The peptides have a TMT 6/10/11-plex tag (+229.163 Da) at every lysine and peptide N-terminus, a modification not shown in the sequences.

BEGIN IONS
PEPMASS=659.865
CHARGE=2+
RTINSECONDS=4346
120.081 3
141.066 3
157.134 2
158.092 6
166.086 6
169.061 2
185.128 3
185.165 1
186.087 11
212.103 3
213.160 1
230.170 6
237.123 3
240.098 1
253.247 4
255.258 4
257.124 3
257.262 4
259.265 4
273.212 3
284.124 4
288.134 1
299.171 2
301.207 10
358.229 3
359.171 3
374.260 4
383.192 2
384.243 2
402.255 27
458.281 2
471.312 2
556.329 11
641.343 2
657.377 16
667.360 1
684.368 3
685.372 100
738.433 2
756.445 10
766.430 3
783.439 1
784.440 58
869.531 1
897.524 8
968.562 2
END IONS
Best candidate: ATPGEVLANAF (confident)
Chemical formula: C57[13C]4H96N13[15N]O18 | Matched intensity: 88% | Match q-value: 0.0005 | Measured neutral mass: 1317.715 Da | Order not shown by the fragments: P3-G4
Labelled peaks: b(5) at 685.372, b(6) at 784.440, b(2) at 402.255, a(5) at 657.377, int. AN at 186.087, b(4) at 556.329, a(6) at 756.445, b(1) at 301.207, b(7) at 897.524, intact tag at 230.170, int. AN-CO at 158.092, y(1) at 166.086, a(2) at 374.260, int. PGE at 284.124, imm F at 120.081, b(6)-H2O at 766.430, y(2) at 237.123, a(1) at 273.212, int. ANA at 257.124, int. LA at 185.128, b(8) at 968.562, int. LA-CO at 157.134, int. LAN at 299.171, int. PGEV at 383.192, a(3) at 471.312, b(2)-H2O at 384.243, int. VL at 213.160, a(7) at 869.531, b(5)-H2O at 667.360, int. VL-CO at 185.165

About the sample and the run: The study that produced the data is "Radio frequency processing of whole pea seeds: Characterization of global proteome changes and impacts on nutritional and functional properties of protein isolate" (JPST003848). Sample source (organism): Lathyrus oleraceus subsp. oleraceus. Sample conditions: material: seed protein isolate. Protease: trypsin. Run on Q Exactive.